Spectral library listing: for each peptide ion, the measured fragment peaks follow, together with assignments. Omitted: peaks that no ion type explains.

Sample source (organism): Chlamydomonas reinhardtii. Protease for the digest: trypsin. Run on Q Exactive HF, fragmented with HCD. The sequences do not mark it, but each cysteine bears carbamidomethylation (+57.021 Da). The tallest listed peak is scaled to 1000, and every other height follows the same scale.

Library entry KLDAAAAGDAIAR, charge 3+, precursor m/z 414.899
158.09  199 y1-NH3
175.12  1000 y1
244.09  124 AGD internal
246.16  366 y2
359.24  374 y3
430.28  464 y4
499.29  257 b5
545.31  242 y5
570.32  370 b6
602.33  457 y6
Certainty: 0.99

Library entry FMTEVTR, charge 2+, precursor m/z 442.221
104.05  91 imm M
120.08  952 imm F
175.12  203 y1
231.10  105 TE internal
251.12  595 a2
259.14  117 y2-NH3
276.17  51 y2
279.12  70 b2
330.17  31 TEV internal
358.21  44 y3-NH3
359.68  48 y6-H2O^2+
375.24  223 y3
504.28  182 y4
587.31  34 y5-H2O
605.33  1000 y5
718.36  74 y6-H2O
736.37  231 y6
Certainty: 0.99

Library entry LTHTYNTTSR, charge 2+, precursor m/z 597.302
110.07  1000 imm H
136.08  79 imm Y
158.09  54 y1-NH3
175.12  234 y1
187.14  96 a2
211.12  73 TH-CO internal
221.10  52 TH-H2O internal
239.11  380 TH internal
334.19  85 b3-H2O
352.20  100 b3
464.24  50 y4
481.23  551 y8-H2O^2+
490.23  337 y8^2+
531.75  106 y9-H2O^2+
540.76  66 y9^2+
578.29  129 y5
588.29  78 parent-H2O^2+
741.35  387 y6
824.39  65 y7-H2O
842.40  710 y7
979.46  149 y8
Certainty: 0.99

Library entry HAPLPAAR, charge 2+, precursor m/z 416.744
110.07  587 imm H
112.09  87 imm R-NH3
157.11  80 y1-H2O
158.09  81 y1-NH3
169.10  66 AP internal
175.12  423 y1
181.11  714 a2
209.10  910 b2
397.22  126 y4-NH3
408.23  264 parent-NH3^2+
414.24  118 y4
624.38  1000 y6
695.42  157 y7
Certainty: 0.95